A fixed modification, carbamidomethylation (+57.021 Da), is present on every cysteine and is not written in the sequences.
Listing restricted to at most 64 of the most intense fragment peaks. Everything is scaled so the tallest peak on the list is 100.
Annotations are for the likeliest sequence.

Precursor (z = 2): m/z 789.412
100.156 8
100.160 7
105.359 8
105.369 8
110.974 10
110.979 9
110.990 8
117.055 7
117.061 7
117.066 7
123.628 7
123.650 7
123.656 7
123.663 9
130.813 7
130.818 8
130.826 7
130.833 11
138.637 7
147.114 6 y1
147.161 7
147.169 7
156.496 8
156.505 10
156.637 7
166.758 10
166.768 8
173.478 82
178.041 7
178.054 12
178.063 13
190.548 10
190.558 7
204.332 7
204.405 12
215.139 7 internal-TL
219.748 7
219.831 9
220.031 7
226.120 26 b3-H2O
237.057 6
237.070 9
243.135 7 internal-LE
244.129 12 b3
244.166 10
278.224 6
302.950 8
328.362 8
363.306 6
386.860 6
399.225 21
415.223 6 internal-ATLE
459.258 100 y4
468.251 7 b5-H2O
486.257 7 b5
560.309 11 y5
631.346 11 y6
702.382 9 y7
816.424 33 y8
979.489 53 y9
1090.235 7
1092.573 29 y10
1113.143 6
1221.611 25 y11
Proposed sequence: AATLELYNAATPQSK
Reliability: confident
Runners-up: none
Modifications: none
Formula: C69H112N18O24
Monoisotopic mass: 1576.8097 Da
Matched intensity: 43%
Taxon: Nitratidesulfovibrio vulgaris
Precursor neutral mass: 1576.809 Da
Order not shown by the fragments: A1-T3, P12-S14

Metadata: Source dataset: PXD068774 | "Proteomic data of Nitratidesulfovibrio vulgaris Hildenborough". The sample derives from Nitratidesulfovibrio vulgaris str. Hildenborough. The sample: strain: Hildenborough DSM 644; material: whole cell pellet; treatment: no sulfamethoxazole; dose: 0 µM; medium: hydrogen, acetate, sulfate; time: day 31, late stationary phase; extract: tryptic digest of crude extract. Proteolysis: trypsin. Peptides were fragmented with HCD and the spectra were recorded on Orbitrap Fusion.